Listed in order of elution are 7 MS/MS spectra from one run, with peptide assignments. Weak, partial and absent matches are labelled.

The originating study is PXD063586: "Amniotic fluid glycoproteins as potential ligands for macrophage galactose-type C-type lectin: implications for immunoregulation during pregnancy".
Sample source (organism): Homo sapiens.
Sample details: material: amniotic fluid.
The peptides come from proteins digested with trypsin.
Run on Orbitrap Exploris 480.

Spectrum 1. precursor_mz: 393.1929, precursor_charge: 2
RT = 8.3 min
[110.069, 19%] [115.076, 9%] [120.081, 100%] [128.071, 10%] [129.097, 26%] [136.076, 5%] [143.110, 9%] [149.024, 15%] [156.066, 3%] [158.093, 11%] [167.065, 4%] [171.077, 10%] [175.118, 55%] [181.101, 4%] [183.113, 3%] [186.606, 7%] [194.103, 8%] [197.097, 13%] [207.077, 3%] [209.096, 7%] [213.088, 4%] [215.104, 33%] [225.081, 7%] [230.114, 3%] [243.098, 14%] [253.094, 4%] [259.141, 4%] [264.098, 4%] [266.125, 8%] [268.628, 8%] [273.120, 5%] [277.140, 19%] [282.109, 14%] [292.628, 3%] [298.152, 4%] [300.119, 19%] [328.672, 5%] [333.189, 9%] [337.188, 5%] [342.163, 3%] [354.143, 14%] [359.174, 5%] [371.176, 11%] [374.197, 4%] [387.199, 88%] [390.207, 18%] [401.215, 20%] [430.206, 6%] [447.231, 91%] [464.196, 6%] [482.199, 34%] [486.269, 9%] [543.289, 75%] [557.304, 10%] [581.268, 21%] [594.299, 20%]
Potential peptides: {"[+26.0157]-ESGVPDR": 0.80}
Peak labels: 128.071 -> a1; 156.066 -> b1; 158.093 -> y1-17; 175.118 -> y1; 215.104 -> a2; 243.098 -> b2; 273.120 -> y2-17; 282.109 -> b3-18; 300.119 -> b3; 387.199 -> y3; 486.269 -> y4; 543.289 -> y5

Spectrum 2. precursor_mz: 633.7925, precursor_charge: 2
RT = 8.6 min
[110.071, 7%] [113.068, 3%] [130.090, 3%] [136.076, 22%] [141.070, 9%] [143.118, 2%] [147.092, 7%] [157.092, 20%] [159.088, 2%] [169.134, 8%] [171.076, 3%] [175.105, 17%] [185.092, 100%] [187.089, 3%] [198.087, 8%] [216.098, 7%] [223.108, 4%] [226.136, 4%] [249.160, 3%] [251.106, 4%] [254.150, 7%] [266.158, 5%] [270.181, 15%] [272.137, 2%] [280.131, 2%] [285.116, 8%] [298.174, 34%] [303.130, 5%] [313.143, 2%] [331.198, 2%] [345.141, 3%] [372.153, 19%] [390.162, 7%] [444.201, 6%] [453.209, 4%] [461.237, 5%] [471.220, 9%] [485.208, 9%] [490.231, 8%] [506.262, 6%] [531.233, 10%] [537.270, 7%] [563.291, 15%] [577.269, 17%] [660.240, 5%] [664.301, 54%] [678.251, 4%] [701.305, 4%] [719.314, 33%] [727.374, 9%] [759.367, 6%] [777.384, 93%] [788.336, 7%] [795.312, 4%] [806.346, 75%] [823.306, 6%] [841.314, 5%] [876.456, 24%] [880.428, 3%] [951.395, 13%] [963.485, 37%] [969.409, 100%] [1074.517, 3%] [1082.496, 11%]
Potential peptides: {"[+26.0157]-TGIYSSTSC[+57.0215]HK": 0.80}
Peak labels: 110.071 -> immonium H; 136.076 -> immonium Y; 185.092 -> b2; 270.181 -> a3; 298.174 -> b3; 444.201 -> y3; 461.237 -> b4; 485.208 -> y8(2+); 531.233 -> y4; 701.305 -> y6-18; 719.314 -> y6; 788.336 -> y7-18; 806.346 -> y7; 951.395 -> y8-18; 969.409 -> y8; 1082.496 -> y9

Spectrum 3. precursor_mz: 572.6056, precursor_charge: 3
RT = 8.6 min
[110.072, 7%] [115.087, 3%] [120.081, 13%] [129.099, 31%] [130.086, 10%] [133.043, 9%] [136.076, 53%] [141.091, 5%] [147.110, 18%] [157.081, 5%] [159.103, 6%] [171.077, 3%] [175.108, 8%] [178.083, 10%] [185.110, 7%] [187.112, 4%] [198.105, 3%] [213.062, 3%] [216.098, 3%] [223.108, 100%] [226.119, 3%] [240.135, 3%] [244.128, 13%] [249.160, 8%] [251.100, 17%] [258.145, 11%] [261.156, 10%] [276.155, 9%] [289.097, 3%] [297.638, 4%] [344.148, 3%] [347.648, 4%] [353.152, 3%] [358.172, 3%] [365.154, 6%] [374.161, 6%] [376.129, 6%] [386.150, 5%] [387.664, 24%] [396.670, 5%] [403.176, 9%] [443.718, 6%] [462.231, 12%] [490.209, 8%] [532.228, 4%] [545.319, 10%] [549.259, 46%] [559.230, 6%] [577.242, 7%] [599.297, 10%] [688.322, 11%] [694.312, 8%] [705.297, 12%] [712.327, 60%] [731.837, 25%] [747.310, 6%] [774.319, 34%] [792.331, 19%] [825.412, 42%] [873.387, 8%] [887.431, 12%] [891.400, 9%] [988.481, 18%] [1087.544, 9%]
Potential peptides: {"NC[+57.0215]KSSQSVLYSSNNK": 0.95}
Peak labels: 130.086 -> y1-17; 133.043 -> immonium C(cam); 136.076 -> immonium Y; 216.098 -> internal-SQ; 223.108 -> y4-17(2+); 244.128 -> y2-17; 261.156 -> y2; 344.148 -> b6-18(2+); 353.152 -> b6(2+); 358.172 -> y3-17; 386.150 -> b3-17; 387.664 -> b7-18(2+); 396.670 -> b7(2+); 403.176 -> b3; 462.231 -> y4; 490.209 -> b4; 549.259 -> y5; 559.230 -> b5-18; 577.242 -> b5; 694.312 -> y6-18; 705.297 -> b6; 712.327 -> y6; 774.319 -> b7-18; 792.331 -> b7; 825.412 -> y7; 873.387 -> b8-18; 891.400 -> b8

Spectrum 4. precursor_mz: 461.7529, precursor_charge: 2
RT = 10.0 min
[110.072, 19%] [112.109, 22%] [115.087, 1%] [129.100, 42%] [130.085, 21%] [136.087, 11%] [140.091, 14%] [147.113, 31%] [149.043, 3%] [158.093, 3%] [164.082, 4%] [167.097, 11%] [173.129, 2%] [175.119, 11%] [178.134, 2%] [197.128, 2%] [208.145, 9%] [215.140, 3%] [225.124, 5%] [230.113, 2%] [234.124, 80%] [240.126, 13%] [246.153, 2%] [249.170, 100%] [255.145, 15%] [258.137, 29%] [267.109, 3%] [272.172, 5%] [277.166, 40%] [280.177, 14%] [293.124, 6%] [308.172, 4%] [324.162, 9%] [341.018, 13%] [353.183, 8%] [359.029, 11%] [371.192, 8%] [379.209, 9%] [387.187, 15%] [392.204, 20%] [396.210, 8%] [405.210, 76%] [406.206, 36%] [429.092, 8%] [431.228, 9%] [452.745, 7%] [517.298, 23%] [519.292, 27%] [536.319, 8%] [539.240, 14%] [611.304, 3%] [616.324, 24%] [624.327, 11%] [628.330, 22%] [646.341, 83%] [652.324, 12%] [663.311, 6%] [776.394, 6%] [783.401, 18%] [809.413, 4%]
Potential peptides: {"[+26.0157]-LHELQEK": 0.85}
Peak labels: 110.072 -> immonium H; 130.085 -> y1-17; 147.113 -> y1; 249.170 -> a2; 267.109 -> internal-HE; 277.166 -> b2; 353.183 -> internal-ELQ-18; 371.192 -> internal-ELQ; 387.187 -> y3-17; 392.204 -> y6(2+); 406.206 -> b3; 452.745 -> precursor-18(2+); 517.298 -> y4; 519.292 -> b4; 628.330 -> y5-18; 646.341 -> y5; 776.394 -> b6; 783.401 -> y6

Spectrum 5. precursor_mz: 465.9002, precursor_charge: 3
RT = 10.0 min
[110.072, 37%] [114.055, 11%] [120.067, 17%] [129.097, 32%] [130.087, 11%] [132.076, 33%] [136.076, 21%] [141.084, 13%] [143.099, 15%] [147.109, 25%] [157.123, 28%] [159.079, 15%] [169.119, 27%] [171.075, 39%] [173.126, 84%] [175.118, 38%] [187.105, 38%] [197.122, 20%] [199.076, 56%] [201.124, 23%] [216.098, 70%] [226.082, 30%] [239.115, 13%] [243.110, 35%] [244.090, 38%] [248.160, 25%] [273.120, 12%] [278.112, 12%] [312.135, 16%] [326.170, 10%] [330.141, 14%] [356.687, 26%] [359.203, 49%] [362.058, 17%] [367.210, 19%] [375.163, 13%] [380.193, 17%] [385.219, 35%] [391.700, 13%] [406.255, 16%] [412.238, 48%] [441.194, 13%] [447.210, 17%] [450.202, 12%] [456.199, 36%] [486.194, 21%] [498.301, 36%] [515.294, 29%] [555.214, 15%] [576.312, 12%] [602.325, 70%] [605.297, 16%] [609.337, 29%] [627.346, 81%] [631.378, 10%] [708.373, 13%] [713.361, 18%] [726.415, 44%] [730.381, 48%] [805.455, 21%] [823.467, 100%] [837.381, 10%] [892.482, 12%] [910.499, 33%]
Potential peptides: {"[+57.0215]-GENQSPVELHTK": 0.55, "GE[+57.0215]NQSPVELHTK": 0.15}
Peak labels (first sequence): 110.072 -> immonium H; 130.087 -> y1-17; 216.098 -> a2; 226.082 -> b2-18; 244.090 -> b2; 248.160 -> y2; 326.170 -> internal-PVE; 330.141 -> a3; 367.210 -> y3-18; 380.193 -> internal-ELH; 385.219 -> y3; 412.238 -> y7(2+); 486.194 -> b4; 498.301 -> y4; 555.214 -> b5-18; 576.312 -> internal-PVELH; 609.337 -> y5-18; 627.346 -> y5; 726.415 -> y6; 805.455 -> y7-18; 823.467 -> y7; 892.482 -> y8-18; 910.499 -> y8

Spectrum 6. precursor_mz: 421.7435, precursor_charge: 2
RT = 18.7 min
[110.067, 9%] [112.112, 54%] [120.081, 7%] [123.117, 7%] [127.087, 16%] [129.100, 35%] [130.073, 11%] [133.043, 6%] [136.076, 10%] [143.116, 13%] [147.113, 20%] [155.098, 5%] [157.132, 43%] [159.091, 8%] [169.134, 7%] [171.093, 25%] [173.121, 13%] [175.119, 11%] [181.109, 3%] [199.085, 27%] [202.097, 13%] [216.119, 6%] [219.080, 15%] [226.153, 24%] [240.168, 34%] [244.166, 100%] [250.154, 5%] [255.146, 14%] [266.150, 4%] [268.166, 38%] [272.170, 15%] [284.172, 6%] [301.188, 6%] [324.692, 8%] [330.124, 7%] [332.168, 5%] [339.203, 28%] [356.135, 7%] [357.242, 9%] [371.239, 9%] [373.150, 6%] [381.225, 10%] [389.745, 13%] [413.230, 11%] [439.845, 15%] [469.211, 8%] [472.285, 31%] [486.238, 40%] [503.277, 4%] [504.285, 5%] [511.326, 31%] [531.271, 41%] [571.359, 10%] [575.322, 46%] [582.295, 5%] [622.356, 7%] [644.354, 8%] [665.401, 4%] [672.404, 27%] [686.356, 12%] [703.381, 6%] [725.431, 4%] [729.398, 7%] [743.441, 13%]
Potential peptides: {"[+26.0157]-IQAM[+15.9949]IPK": 0.90}
Peak labels: 112.112 -> a1; 147.113 -> y1; 226.153 -> y2-18; 240.168 -> a2; 244.166 -> y2; 250.154 -> b2-18; 268.166 -> b2; 339.203 -> b3; 389.745 -> precursor-64(2+); 413.230 -> precursor-17(2+); 469.211 -> b4-17; 486.238 -> b4; 504.285 -> y4; 511.326 -> y5-64; 575.322 -> y5; 582.295 -> b5-17; 686.356 -> y6-17; 703.381 -> y6

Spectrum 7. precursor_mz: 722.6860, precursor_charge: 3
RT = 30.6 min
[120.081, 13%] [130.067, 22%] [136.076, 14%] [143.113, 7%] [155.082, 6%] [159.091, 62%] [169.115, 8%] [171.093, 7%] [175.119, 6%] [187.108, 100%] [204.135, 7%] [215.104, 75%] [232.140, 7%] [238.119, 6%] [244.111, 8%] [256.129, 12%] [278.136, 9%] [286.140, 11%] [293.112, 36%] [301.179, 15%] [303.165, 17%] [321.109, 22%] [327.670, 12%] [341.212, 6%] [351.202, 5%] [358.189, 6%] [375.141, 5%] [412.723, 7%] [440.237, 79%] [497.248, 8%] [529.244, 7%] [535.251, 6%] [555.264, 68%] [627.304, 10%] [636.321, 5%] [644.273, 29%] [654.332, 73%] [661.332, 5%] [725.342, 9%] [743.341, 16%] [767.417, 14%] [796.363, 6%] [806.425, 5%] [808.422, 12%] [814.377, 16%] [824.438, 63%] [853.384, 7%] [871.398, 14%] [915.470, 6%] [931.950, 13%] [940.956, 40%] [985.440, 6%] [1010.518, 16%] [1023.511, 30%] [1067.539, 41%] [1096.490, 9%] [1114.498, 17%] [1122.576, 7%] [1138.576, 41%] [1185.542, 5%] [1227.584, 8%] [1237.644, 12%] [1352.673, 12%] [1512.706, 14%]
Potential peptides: {"DVAPGTLC[+57.0215]DVAGWGIVN[+0.9840]HAGR": 0.99}
Peak labels: 155.082 -> internal-PG; 159.091 -> immonium W; 175.119 -> y1; 187.108 -> a2; 215.104 -> b2; 232.140 -> y2; 238.119 -> internal-PGT-18; 256.129 -> internal-PGT; 278.136 -> y5(2+); 286.140 -> b3; 327.670 -> y6(2+); 412.723 -> y8(2+); 440.237 -> y4; 497.248 -> y9-17(2+); 529.244 -> internal-PGTLC[+57.0215]; 555.264 -> y5; 644.273 -> internal-PGTLC[+57.0215]D; 654.332 -> y6; 767.417 -> y7; 796.363 -> b8-18; 814.377 -> b8; 824.438 -> y8; 931.950 -> y18-18(2+); 940.956 -> y18(2+); 1010.518 -> y9; 1067.539 -> y10; 1138.576 -> y11; 1237.644 -> y12; 1352.673 -> y13; 1512.706 -> b15